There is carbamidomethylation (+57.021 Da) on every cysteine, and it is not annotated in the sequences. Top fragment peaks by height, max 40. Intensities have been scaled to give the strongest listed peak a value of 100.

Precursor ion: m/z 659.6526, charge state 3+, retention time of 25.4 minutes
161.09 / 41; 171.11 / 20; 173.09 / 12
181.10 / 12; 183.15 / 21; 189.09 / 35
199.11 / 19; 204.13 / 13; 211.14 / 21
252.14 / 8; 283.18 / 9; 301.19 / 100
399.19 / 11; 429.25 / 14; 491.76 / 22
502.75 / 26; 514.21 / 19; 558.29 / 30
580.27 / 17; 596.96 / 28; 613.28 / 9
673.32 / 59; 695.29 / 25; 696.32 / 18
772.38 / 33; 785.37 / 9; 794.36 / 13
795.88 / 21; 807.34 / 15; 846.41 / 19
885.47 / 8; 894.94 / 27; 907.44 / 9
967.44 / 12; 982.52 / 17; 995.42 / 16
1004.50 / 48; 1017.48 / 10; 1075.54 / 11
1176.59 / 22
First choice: none found

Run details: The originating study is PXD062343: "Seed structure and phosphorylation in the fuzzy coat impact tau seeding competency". The origin of the sample is Homo sapiens. The sample: treatment: GSK3 beta + SAPK4 (MAPK13) + CK1 delta kinases. Enzymatic digestion was performed using trypsin. Instrument: Orbitrap Exploris 480; fragmentation: HCD.